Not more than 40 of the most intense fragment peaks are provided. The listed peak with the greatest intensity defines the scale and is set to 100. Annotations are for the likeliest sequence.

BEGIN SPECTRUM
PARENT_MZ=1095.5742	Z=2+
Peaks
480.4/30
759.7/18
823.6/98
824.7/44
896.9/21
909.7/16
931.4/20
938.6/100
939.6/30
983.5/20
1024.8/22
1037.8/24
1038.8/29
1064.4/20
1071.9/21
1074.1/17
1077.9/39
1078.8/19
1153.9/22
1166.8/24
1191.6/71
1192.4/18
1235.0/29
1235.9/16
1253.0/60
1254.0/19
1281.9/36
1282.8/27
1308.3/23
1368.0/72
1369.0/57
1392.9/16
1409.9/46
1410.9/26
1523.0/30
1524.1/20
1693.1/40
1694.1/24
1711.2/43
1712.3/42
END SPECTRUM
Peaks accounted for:
m/z 480.4: y4
m/z 823.6: y7
m/z 938.6: y8
m/z 1037.8: y9
m/z 1166.8: y10
m/z 1281.9: y11
m/z 1409.9: y12
m/z 1523.0: y13
m/z 1693.1: y15
m/z 896.9: y16++
m/z 909.7: b9
m/z 1024.8: b10
m/z 1153.9: b11
m/z 1253.0: b12
m/z 1368.0: b13
m/z 1711.2: b16
m/z 1392.9: y12-NH3
m/z 1235.0: b12-H2O
m/z 824.7: y7 isotope
m/z 939.6: y8 isotope
m/z 1254.0: b12 isotope
m/z 1282.8: y11 isotope
m/z 1369.0: b13 isotope
m/z 1410.9: y12 isotope
m/z 1524.1: y13 isotope
m/z 1694.1: y15 isotope
m/z 1712.3: b16 isotope
Putative IDs:
#1 VLSVVGLLQDEVDPM(ox)VSVM(ox)K, 0.99
Mods: oxidation on M15 and oxidation on M19
Molecular formula: C95H164N22O32S2
Error: +0.7 ppm
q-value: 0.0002
From protein: AAA+ ATPase domain-containing protein (SELMODRAFT_267030, D8R6E7)
Protein positions: 160-179
Organism: Selaginella moellendorffii
Precursor neutral mass: 2189.134 Da

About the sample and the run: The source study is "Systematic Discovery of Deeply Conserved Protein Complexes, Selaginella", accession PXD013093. Taxonomy: Selaginella moellendorffii. Sample details: run type: fraction series; material: green tissue; extract: native protein extract, size exclusion chromatography; fraction: SEC fraction 04. The digesting enzyme was trypsin. These spectra were measured on Orbitrap Fusion Lumos. Fragment tolerance: 0.5 m/z.